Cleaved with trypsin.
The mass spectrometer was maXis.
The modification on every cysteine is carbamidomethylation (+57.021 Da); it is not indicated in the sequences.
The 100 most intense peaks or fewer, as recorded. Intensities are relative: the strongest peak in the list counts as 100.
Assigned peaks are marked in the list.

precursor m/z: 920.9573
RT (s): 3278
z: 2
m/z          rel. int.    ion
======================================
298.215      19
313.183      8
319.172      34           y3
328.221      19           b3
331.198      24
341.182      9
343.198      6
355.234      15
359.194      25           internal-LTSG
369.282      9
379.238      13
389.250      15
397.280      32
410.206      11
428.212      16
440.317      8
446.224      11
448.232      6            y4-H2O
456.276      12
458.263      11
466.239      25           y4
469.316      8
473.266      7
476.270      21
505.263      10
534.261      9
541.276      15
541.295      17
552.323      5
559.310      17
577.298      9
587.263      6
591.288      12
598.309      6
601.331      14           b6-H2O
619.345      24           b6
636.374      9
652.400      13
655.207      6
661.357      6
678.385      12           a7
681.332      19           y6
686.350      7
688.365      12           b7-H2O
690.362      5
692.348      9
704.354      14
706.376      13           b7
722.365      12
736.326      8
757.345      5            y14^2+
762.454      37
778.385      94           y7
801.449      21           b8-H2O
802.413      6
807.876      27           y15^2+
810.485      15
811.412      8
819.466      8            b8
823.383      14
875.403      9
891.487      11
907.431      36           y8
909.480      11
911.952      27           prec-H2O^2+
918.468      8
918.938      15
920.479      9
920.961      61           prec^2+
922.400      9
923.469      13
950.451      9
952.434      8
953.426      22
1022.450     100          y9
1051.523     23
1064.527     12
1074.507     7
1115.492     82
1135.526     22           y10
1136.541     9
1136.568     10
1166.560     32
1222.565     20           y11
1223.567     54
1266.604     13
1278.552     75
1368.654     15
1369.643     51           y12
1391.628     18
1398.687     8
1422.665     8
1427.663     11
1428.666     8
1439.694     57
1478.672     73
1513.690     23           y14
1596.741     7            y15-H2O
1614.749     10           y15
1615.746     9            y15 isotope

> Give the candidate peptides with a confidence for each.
{"LLTSGFSLDEPNTFGSR": "firm, 99%"}

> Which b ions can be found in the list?
b3, b6, b7 and b8.

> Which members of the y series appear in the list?
y3, y4, y6, y7, y8, y9, y10, y11, y12, y14 and y15.

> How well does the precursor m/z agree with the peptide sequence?
The calculated m/z comes out at 920.9574, for an error of -0.1 ppm.

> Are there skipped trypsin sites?
None present.